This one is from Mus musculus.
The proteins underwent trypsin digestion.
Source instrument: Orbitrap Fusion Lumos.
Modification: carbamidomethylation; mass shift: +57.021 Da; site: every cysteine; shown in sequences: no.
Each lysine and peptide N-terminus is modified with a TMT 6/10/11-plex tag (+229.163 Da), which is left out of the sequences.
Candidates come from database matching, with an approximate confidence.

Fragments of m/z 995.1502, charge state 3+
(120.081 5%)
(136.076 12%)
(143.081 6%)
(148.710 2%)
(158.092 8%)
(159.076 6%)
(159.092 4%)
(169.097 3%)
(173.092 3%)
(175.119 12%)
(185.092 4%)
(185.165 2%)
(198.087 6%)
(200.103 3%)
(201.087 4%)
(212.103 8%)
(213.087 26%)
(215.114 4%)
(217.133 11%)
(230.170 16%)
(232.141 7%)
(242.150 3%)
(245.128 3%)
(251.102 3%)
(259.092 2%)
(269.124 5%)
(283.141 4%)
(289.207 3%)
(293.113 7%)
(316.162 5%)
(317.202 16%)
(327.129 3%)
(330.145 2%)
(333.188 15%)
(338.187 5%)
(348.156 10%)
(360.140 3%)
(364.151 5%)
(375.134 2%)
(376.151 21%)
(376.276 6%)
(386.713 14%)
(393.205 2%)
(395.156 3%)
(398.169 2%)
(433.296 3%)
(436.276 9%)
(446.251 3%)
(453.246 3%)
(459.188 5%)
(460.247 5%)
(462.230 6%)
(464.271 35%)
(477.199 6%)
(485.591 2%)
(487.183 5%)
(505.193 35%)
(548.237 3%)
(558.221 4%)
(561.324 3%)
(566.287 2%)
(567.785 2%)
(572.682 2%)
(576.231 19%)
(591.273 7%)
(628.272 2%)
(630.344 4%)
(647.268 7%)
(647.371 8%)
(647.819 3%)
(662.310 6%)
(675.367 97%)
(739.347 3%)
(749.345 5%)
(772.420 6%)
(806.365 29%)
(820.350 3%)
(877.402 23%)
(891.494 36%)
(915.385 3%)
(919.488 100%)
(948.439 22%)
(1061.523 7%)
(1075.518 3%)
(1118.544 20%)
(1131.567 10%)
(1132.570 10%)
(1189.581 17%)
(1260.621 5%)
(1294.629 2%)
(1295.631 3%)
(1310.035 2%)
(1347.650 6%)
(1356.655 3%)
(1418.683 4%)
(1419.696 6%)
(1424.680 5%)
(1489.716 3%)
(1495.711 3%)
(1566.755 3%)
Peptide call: SFPNPFPDYEAAASAAGLAAGSAEETGR (99%)
Mods: only the fixed ones
Elemental formula: C128[13C]4H196N33[15N]O45
Calculated mass: 2982.4198 Da
Backbone bonds with an ion: 25 of 27
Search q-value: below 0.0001
Protein match: LanC-like protein 2 (Lancl2, Q9JJK2)
Protein positions: 22-49
Species: Mus musculus
Fragment assignments: 120.081 = imm F | 136.076 = imm Y | 143.081 = internal AA | 158.092 = y_1-NH3 | 159.076 = internal AS | 173.092 = internal EA-CO | 175.119 = y_1 | 185.092 = internal PD-CO | 200.103 = internal AAG | 201.087 = internal EA | 212.103 = internal PN | 213.087 = internal PD | 215.114 = y_2-NH3 | 217.133 = internal FP-CO | 230.170 = tag ion | 232.141 = y_2 | 242.150 = internal AGL | 245.128 = internal FP | 259.092 = internal EE | 289.207 = a_1 | 293.113 = internal YE | 316.162 = y_3-NH3 | 317.202 = b_1 | 333.188 = y_3 | 360.140 = internal EET | 364.151 = internal YEA | 376.151 = internal PDY | 436.276 = a_2 | 462.230 = y_4 | 464.271 = b_2 | 505.193 = internal PDYE | 561.324 = b_3 | 576.231 = internal PDYEA | 591.273 = y_5 | 647.268 = internal PDYEAA | 647.371 = a_4 | 662.310 = y_6 | 675.367 = b_4 | 749.345 = y_7 | 772.420 = b_5 | 806.365 = y_8 | 877.402 = y_9 | 891.494 = a_6 | 919.488 = b_6 | 948.439 = y_10 | 1061.523 = y_11 | 1118.544 = y_12 | 1131.567 = b_8 | 1132.570 = b_8 13C | 1189.581 = y_13 | 1260.621 = y_14 | 1294.629 = b_9 | 1295.631 = b_9 13C | 1347.650 = y_15 | 1418.683 = y_16 | 1419.696 = y_16 13C | 1489.716 = y_17